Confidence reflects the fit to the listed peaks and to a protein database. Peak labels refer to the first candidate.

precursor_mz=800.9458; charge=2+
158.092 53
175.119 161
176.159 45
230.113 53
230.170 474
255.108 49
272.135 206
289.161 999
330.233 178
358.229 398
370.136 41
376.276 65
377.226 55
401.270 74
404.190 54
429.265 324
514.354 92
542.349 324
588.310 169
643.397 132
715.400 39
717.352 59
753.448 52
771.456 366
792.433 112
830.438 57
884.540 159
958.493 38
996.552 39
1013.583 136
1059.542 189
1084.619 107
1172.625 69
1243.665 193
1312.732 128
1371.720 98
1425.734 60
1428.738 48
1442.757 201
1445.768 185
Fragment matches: y1 175.119, y2 289.161, y3 404.190, y5 588.310, y6 717.352, y7 830.438, y8 958.493, y9 1059.542, y10 1172.625, y11 1243.665, b1 358.229, b2 429.265, b3 542.349, b4 643.397, b5 771.456, b6 884.540, b7 1013.583, b8 1084.619, b10 1312.732, y1-NH3 158.092, y2-NH3 272.135, b5-H2O 753.448, b7-NH3 996.552, a1 330.233, a2 401.270, a3 514.354, precursor-NH3 2+ 792.433, TQ internal 230.113, intact tag 230.170
What it could be: {"[TMT6plex]-QAITQLEALDNR": "99%"}
PTMs: a TMT 6/10/11-plex tag on the N-terminus
Elemental formula: C65[13C]4H118N19[15N]O23
Theoretical neutral mass: 1599.8783 Da
Error: -0.8 ppm
Explained intensity: 86%
Cleavages seen: 11 of 11
Observed mass: 1599.877 Da
Stretches of unproven order: none

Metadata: Digestion: trypsin. Note that the instrument was Orbitrap Fusion Lumos.